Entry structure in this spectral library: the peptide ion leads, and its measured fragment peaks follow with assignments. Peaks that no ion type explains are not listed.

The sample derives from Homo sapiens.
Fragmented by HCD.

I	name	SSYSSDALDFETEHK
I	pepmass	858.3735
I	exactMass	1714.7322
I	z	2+
mz,RelativeIntensity [%],label
102.055,3,imm(E)
110.071,14,imm(H)
120.081,4,imm(F)
129.102,6,y1-H2O
136.076,100,imm(Y)
147.076,5,a2
147.113,13,y1
175.071,7,b2
223.107,12,int(SY-CO)
251.103,6,int(SY)
274.102,4,int(SDA)
284.173,17,y2
320.123,24,b3-H2O
338.135,12,b3
361.134,5,int(SSDA)
395.202,5,y3-H2O
407.154,5,b4-H2O
514.262,12,y4
643.302,4,y5
680.253,4,b7-H2O
772.347,5,y6-H2O
790.367,29,y6
905.395,24,y7
1018.480,25,y8
1089.515,18,y9
1204.548,7,y10
1291.571,19,y11
1378.601,13,y12
1379.606,16,y12 M+1
$$$$
Confidence: 0.99